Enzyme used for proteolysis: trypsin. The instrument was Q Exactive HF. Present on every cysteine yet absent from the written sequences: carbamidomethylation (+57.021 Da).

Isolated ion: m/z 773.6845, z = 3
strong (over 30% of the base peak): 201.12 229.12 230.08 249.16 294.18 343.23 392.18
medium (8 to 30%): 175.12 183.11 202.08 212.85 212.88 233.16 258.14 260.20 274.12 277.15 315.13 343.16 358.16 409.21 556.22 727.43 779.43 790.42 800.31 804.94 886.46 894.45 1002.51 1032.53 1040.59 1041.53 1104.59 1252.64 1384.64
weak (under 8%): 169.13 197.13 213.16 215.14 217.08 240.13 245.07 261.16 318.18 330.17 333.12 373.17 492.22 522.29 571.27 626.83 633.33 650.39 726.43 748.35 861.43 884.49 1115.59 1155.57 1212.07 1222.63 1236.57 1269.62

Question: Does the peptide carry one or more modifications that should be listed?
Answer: No, none.

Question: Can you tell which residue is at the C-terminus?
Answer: K (lysine).

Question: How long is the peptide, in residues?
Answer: It has 18 residues.

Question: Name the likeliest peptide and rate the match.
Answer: YLDLEDWDNNFDEKLDFK
P(correct): 99%

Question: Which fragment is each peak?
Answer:
y2 +FK 294.18
y3 +D 409.21
y4 +L 522.29
y5 +K 650.39
y6 +E 779.43
y7 +D 894.45
y8 +F 1041.53
y9 +N 1155.57
y10 +N 1269.62
y11 +D 1384.64
b2 +YL 277.15
b3 +D 392.18
a2 249.16
int DLE 358.16
int DEK 373.17

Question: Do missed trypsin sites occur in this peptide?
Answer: 1 in total, after K14.

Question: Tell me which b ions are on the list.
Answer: b2 and b3.

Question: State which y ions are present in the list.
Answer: y2, y3, y4, y5, y6, y7, y8, y9, y10 and y11.

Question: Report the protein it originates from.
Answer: Dermatopontin (DPMN_074221, A0A9D3YH99), residues 20 to 37.